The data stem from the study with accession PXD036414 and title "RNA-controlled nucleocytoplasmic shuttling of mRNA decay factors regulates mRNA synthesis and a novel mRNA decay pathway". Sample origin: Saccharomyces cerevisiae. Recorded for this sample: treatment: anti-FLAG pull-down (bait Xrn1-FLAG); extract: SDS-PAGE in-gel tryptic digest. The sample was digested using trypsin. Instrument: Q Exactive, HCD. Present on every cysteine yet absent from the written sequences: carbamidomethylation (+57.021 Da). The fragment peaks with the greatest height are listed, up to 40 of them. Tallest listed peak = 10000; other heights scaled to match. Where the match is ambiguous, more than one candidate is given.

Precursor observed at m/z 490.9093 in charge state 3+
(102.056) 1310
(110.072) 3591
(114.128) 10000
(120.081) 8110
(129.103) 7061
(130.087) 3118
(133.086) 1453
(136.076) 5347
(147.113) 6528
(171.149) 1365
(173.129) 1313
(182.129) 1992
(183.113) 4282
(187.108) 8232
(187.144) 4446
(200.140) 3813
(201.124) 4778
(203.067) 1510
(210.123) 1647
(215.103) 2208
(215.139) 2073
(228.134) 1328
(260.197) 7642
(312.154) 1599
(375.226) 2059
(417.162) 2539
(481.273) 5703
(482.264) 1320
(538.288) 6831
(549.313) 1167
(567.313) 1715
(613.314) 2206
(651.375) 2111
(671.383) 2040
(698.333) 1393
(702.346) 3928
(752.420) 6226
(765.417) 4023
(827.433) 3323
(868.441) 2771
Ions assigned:
147.113,y1 +K
567.313,y5
827.433,y7 +PY
203.067,b2 +SD
417.162,b4 +VD
129.103,y1-H2O
130.087,y1-NH3
120.081,imm(F)
136.076,imm(Y)
Candidate: SDVDVQPYAFTTK, fairly confident, 90%
Modifications: none
Elemental formula: C66H99N15O23
Calculated mass: 1469.7038 Da
Precursor mass error: +1.5 ppm
Matched intensity: 27%
Bonds covered: 5 of 12
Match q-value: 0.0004
Protein's organism: Saccharomyces cerevisiae
Precursor neutral mass: 1469.706 Da
Stretches of unproven order: S1-D2, V3-D4, V5-Q6, P7-Y8, A9-T12